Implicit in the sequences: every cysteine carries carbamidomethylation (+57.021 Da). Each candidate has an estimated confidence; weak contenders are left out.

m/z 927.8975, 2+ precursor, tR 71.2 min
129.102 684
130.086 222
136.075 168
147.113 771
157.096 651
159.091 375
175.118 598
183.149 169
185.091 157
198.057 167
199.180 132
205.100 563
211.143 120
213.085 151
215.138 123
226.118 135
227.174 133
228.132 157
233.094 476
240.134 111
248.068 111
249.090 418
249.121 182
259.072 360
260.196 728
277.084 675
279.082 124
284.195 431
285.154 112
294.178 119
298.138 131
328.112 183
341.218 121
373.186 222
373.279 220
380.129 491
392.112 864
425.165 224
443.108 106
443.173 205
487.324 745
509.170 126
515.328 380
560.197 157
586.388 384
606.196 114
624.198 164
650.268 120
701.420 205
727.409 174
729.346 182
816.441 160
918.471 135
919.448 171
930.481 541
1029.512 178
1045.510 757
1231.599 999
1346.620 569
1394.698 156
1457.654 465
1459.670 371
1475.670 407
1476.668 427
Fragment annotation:
y1 147.113
y2 260.196
y3 373.279
y4 487.324
y5 586.388
y6 701.420
y7 816.441
y8 930.481
y9 1045.510
y10 1231.599
y11 1346.620
y12 1475.670
b2 233.094
b3 380.129
b4 509.170
b5 624.198
y1-18 129.102
y1-17 130.086
y12-18 1457.654
b5-64 560.197
b5-18 606.196
a2 205.100
internal LL-28 199.180
internal LL 227.174
internal NL 228.132
internal M(ox)E-28 249.090
internal M(ox)E-18 259.072
internal M(ox)E 277.084
internal MM(ox) 279.082
internal NLL 341.218
internal M(ox)ED 392.112
imm(W) 159.091
y12+i 1476.668
Hits:
1) TMM(ox)EDWDNDDVNLLK, 70%
2) TM(ox)MEDWDNDDVNLLK, 25%
The fragments leave the site open.
Measured neutral mass: 1853.780 Da

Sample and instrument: Organism(s): Phaeocystis antarctica. The study examines how the Antarctic haptophyte Phaeocystis antarctica responds to a matrix of iron and vitamin B12 conditions, testing whether it requires B12. Cultures were analysed by label-free shotgun proteomics with proteogenomics, which detected a B12-independent methionine synthase fusion protein (MetE-fusion). Peptides were produced with trypsin as the protease. Data were collected on Q Exactive.